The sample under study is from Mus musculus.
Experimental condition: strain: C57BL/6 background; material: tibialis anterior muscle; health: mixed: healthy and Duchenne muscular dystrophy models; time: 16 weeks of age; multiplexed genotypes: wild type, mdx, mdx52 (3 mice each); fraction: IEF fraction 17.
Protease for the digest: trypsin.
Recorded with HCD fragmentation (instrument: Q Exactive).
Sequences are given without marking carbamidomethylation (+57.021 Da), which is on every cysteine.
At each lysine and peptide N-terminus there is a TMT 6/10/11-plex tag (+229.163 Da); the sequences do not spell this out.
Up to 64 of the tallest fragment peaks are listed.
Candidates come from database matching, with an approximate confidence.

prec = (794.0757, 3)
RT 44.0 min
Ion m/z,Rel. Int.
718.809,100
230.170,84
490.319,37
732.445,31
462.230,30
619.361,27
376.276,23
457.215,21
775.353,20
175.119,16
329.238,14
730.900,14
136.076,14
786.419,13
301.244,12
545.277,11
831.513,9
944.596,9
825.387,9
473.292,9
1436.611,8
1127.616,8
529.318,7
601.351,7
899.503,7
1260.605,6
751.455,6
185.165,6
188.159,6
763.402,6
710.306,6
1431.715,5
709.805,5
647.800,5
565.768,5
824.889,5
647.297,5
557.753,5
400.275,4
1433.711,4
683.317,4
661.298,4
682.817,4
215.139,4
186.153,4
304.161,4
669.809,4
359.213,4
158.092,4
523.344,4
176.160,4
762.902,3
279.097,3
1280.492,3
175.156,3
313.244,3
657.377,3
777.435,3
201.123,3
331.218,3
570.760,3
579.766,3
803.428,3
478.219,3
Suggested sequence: EADRN(-17.03)DSGTYDLVLENK 70%
Observed mass: 2379.205 Da
Fragment assignments:
imm(Y): 136.076
tag ion: 230.170
int YD: 279.097
a1: 331.218
b1: 359.213
y1: 376.276
b6(2+): 457.215
y2-NH3: 473.292
y2: 490.319
b3: 545.277
b9-H2O(2+): 570.760
b9(2+): 579.766
y3-H2O: 601.351
y3: 619.361
b10(2+): 661.298
b11-H2O(2+): 709.805
b11-H2O(2+) isotope: 710.306
b11(2+): 718.809
y4: 732.445
b12(2+): 775.353
b13(2+): 824.889
b13(2+) isotope: 825.387
y5: 831.513
y6: 944.596
b11: 1436.611